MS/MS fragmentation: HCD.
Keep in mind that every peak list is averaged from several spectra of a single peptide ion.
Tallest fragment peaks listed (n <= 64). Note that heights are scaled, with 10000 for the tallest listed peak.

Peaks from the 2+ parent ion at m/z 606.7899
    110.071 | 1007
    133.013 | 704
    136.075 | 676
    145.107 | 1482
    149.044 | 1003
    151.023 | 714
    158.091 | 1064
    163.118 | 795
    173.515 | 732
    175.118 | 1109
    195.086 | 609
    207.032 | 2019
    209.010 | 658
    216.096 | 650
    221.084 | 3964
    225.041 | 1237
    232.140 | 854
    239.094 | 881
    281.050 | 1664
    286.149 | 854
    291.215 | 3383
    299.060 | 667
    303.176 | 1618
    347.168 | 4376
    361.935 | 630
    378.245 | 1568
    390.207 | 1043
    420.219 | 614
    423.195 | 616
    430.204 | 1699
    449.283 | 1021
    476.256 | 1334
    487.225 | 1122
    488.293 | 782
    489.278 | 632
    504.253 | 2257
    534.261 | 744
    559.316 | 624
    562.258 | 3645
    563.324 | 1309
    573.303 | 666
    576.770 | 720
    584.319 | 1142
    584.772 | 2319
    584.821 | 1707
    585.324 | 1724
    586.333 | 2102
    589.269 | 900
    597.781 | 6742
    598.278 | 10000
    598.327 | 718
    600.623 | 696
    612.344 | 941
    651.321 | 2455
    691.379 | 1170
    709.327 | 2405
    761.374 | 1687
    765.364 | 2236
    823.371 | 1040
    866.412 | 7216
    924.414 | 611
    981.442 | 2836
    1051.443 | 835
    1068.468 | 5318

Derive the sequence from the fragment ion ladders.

A precursor at m/z 606.7899 with charge 2+ means a neutral mass of 1211.565 Da.

y ions in order from the C-terminus, measured from water plus a proton (19.018):
y1 175.118: +156.100 = R
y3 390.207: +215.089 = a gap that may be N + T, or Q + S (this step gives no order)
y4 504.253: +114.046 = N
y5 651.321: +147.068 = F
y6 765.364: +114.043 = N
y7 866.412: +101.048 = T
y8 981.442: +115.030 = D
Last y -> MH+ (whole peptide): 231.13 = S with the terminal +144.10

b series, N-terminal end first, starting from the mass of a proton (1.007):
b1 232.140: +231.133 = S with the terminal +144.10
b2 347.168: +115.028 = D
b4 562.258: +215.090 = a gap that may be N + T, or Q + S (this step gives no order)
b5 709.327: +147.069 = F
b6 823.371: +114.044 = N
b7 924.414: +101.043 = T
From the end of the b ladder to the whole peptide (MH+, less water): 270.15 = a gap that may be N + R (this step gives no order)

Across the two ladders, b 924.414 to the complement of y 175.118: 114.05 = N

This spectrum was matched to [iTRAQ4plex]-SDTNFNTNR, which has a computed mass of 1211.565 Da.

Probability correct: 99%
Fragment assignments: 175.12: y1, 390.21: y3, 504.25: y4, 651.32: y5, 765.36: y6, 866.41: y7, 981.44: y8, 232.14: b1, 347.17: b2, 562.26: b4, 709.33: b5, 823.37: b6, 924.41: b7, 158.09: y1-NH3, 487.23: y4-NH3, 430.20: b3-H2O, 420.22: a3, 534.26: a4, 597.78: precursor-H2O²⁺, 598.28: precursor-NH3²⁺, 216.10: TN internal, 145.11: intact tag